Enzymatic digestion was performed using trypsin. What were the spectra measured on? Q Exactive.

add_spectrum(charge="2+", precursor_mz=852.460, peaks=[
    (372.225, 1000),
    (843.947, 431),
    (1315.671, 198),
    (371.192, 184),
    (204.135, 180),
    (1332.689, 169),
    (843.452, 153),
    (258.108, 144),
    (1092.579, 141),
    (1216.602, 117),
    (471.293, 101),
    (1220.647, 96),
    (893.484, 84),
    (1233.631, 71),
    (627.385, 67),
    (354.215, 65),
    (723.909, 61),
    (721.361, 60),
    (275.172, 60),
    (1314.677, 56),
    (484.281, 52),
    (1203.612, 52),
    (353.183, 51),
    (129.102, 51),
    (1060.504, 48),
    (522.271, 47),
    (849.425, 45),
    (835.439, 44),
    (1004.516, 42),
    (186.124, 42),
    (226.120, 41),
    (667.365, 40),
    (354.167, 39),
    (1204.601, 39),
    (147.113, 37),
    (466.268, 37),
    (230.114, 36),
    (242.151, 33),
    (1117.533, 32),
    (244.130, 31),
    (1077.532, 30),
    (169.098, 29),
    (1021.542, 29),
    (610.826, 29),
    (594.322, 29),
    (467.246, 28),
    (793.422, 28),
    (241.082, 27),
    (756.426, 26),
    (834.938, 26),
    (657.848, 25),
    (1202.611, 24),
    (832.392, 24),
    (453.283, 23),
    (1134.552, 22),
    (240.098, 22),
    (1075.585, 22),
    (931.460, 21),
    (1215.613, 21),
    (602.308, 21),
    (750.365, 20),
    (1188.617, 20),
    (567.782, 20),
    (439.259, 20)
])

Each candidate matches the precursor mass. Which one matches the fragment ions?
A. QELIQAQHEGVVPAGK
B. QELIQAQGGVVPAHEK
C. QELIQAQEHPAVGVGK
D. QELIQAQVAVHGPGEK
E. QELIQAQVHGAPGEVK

A, peptide QELIQAQHEGVVPAGK. Looking at matched b and y ions, we get 22 for A, 11 for B, 14 for C, 11 for D and 11 for E.

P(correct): 99%
What each peak is:
129.102  y(1)-H2O
147.113  y(1)
169.098  int. PA
186.124  y(2)-H2O
204.135  y(2)
226.120  int. PAG
230.114  a(2)
240.098  b(2)-H2O
241.082  b(2)-NH3
242.151  int. IQ
258.108  b(2)
275.172  y(3)
353.183  b(3)-H2O
354.167  b(3)-NH3
354.215  y(4)-H2O
371.192  b(3)
372.225  y(4)
466.268  b(4)-H2O
467.246  b(4)-NH3
471.293  y(5)
484.281  b(4)
567.782  b(10)^2
594.322  b(5)-H2O
602.308  y(12)-NH3^2
610.826  y(12)^2
627.385  y(7)
657.848  b(12)-H2O^2
667.365  y(13)^2
723.909  y(14)^2
756.426  y(8)
793.422  b(7)-H2O
843.452  parent-H2O^2
843.947  parent-NH3^2
893.484  y(9)
931.460  b(8)-NH3
1004.516  y(10)-NH3
1021.542  y(10)
1060.504  b(9)-NH3
1077.532  b(9)
1092.579  y(11)
1117.533  b(10)-NH3
1134.552  b(10)
1203.612  y(12)-NH3
1215.613  b(11)-H2O
1216.602  b(11)-NH3
1220.647  y(12)
1233.631  b(11)
1314.677  b(12)-H2O
1315.671  b(12)-NH3
1332.689  b(12)